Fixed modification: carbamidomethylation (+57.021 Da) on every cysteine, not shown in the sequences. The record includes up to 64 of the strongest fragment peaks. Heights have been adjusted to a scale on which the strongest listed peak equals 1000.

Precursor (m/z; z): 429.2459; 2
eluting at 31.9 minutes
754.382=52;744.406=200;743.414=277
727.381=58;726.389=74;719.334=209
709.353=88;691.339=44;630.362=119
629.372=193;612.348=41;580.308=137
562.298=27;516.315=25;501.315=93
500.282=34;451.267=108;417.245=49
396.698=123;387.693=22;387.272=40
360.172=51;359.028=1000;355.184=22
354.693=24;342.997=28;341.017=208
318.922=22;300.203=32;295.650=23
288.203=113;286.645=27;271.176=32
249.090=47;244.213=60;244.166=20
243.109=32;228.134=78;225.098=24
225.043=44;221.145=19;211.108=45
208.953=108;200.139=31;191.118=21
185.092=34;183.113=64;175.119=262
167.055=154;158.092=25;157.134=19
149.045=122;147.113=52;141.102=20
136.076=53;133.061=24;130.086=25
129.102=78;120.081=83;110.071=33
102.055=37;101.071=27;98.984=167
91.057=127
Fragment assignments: 175.119: y1 +R; 417.245: y3 +IE; 516.315: y4 +V; 630.362: y5 +N; 744.406: y6 +N; 228.134: b2 +IN; 158.092: y1-NH3; 612.348: y5-H2O; 726.389: y6-H2O; 727.381: y6-NH3; 211.108: b2-NH3; 200.139: a2; 102.055: imm. E
Peptide: INNVIER, 95%
Chemical formula: C36H64N12O12 | Calculated mass: 856.4767 Da | Intensity explained: 19% | Backbone bonds with an ion: 5 of 6 | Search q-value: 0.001 | Protein match: ubiquitinyl hydrolase 1 (EHI_045440, C4LTF7) | Species: Entamoeba histolytica | Stretches of unproven order: I5-E6
Looks chimeric with: INQNVIR/2 at m/z 428.75, with 288.203: y2; 387.272: y3; 501.315: y4; 629.372: y5; 743.414: y6

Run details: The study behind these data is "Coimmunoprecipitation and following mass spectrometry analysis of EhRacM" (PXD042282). Derived from Entamoeba histolytica HM-1:IMSS. Peptides were produced with trypsin as the protease. The mass spectrometer was Orbitrap Fusion Lumos.